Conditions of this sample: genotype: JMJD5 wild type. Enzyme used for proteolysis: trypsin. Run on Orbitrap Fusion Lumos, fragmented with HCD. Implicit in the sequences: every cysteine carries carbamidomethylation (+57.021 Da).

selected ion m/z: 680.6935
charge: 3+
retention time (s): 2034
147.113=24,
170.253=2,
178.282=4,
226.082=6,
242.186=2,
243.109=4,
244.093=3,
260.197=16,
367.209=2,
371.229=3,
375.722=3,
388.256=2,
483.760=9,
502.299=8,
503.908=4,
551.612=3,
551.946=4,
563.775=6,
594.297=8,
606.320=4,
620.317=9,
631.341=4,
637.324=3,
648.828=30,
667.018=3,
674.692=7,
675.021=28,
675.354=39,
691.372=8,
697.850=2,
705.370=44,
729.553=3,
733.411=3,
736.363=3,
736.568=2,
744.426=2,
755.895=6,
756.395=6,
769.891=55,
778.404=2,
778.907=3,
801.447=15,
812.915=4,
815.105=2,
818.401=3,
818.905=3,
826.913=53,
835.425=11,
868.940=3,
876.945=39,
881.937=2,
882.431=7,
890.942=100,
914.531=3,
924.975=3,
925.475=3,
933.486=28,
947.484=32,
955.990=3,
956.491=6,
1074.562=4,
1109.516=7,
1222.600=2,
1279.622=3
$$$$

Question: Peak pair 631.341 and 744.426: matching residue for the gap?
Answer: With a residue mass of 113.084, leucine or isoleucine (L/I) matches the gap of 113.085.

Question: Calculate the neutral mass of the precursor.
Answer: 2039.059 Da, i.e. (m/z − 1.00728) × 3.

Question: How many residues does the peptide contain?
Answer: 17 residues in total.

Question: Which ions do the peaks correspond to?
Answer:
y1 147.11
int. EN-H2O 226.08
y2-H2O 242.19
int. NQ 243.11
int. EN 244.09
y2 260.20
b3 367.21
y3-NH3 371.23
b6 2+ 375.72
y3 388.26
b8 2+ 483.76
y4 502.30
b9 2+ 563.78
b10 2+ 620.32
y5 631.34
b11 2+ 648.83
p-H2O 3+ 674.69
p-NH3 3+ 675.02
p-NH3 3+ isotope 675.35
b12 2+ 705.37
b6-NH3 733.41
y6 744.43
b13 2+ 769.89
y7 801.45
b14-NH3 2+ 818.40
b14-NH3 2+ isotope 818.91
b14 2+ 826.91
b15-H2O 2+ 881.94
b15-NH3 2+ 882.43
b15 2+ 890.94
y8 914.53
b16 2+ 947.48
y9 1074.56
b9-NH3 1109.52
b10-NH3 1222.60
b11-NH3 1279.62

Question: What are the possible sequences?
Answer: (-17.03)-QVRNLRSECIGLENQIK (secure, 99%)